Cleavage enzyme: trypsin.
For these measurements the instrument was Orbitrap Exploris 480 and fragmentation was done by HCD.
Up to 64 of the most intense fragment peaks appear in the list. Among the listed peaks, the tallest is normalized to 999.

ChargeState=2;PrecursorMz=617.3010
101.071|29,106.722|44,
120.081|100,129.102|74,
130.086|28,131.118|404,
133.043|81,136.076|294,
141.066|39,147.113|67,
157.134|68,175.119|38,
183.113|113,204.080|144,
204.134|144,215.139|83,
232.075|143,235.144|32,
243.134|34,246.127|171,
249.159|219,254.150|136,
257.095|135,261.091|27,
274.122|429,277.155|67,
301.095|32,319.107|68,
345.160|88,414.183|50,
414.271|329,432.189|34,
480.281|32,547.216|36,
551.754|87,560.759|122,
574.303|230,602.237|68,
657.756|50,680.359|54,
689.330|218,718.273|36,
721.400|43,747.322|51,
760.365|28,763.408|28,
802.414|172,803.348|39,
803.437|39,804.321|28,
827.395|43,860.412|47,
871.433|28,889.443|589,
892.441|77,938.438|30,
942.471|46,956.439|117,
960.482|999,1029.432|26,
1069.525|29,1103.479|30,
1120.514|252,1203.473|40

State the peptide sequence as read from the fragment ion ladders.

Since the precursor at m/z 617.3010 has charge 2+, its neutral mass is 1232.587 Da.

We read the y series from the C-terminus, starting from water plus a proton (19.018):
y1 147.113: +128.095 = K
y2 204.134: +57.021 = G
y4 414.271: +210.137 = perhaps L/I + P (order unknown)
y5 574.303: +160.032 = C(+57.02)
y6 689.330: +115.027 = D
y7 802.414: +113.084 = L/I
y8 889.443: +87.029 = S
y9 960.482: +71.039 = A
y10 1120.514: +160.032 = C(+57.02)
Intact peptide (MH+) less the final y ion: 113.08 = L/I

Here is the b series, read from the N-terminus and starting from a proton (1.007):
b2 274.122: +273.115 = perhaps C(+57.02) + L/I, or S + W (order unknown)
b3 345.160: +71.038 = A
b4 432.189: +87.029 = S

Reading, N- to C-terminus: LC(cam)ASLDC(cam)[210.137]GK (unresolved stretches are given as masses). Leu and Ile weigh the same, so both are written L.

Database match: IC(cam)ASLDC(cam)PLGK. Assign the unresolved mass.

210.137 = PL (calculated 210.137)
Whole peptide: calculated 1232.589 Da, measured 1232.587.

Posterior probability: 0.99
Ions assigned: 960.482 -> y9+, 889.443 -> y8+, 274.122 -> b2+, 414.271 -> y4+, 1120.514 -> y10+, 574.303 -> y5+, 689.330 -> y6+, 802.414 -> y7+, 246.127 -> a2+, 204.134 -> y2+, 204.080 -> internal C(cam)A-CO, 232.075 -> internal C(cam)A, 560.759 -> y10++, 345.160 -> b3+, 551.754 -> y10-H2O++, 133.043 -> immonium C(cam), 129.102 -> y1-H2O+, 319.107 -> internal C(cam)AS, 147.113 -> y1+, 414.183 -> b4-H2O+, 942.471 -> y9-H2O+, 432.189 -> b4+, 301.095 -> internal C(cam)AS-H2O, 1103.479 -> y10-NH3+, 871.433 -> y8-H2O+, 130.086 -> y1-NH3+
Probably co-isolated: YLEM(ox)AEGYIK/2 at m/z 616.80, with 277.155 -> b2+, 480.281 -> y4+, 680.359 -> y6+, 827.395 -> y7+, 956.439 -> y8+, 1069.525 -> y9+